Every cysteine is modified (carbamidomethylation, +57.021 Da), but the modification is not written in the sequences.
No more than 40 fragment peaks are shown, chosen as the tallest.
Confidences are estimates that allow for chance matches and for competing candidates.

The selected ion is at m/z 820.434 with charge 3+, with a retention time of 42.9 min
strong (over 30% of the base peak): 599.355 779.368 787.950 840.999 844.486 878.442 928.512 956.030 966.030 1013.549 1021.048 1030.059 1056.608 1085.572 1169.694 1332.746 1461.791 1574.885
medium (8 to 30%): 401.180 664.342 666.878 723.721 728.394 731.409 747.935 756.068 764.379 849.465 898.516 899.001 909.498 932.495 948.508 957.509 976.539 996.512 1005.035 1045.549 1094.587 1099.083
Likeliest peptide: SANQQNEILEYLKSLEPQNLK
Conf.: 99%
Other possibilities: none
Mods: none
Bonds covered: 11 of 20
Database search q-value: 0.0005
Observed mass: 2458.280 Da
Identified fragments:
m/z 599.355: y(5)
m/z 728.394: y(6)
m/z 928.512: y(8)
m/z 1056.608: y(9)
m/z 1169.694: y(10)
m/z 1332.746: y(11)
m/z 666.878: y(11) 2+
m/z 1461.791: y(12)
m/z 731.409: y(12) 2+
m/z 1574.885: y(13)
m/z 787.950: y(13) 2+
m/z 844.486: y(14) 2+
m/z 966.030: y(16) 2+
m/z 1030.059: y(17) 2+
m/z 401.180: b(4)
m/z 957.509: y(16)-NH3 2+
m/z 1021.048: y(17)-H2O 2+
m/z 1085.572: y(18)-NH3 2+

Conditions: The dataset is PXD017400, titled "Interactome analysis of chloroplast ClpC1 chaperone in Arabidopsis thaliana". The analysed material came from Arabidopsis thaliana. Conditions of this sample: material: rosette leaf, StrepTactin affinity eluate. Digestion was done with trypsin. Instrument = Q Exactive.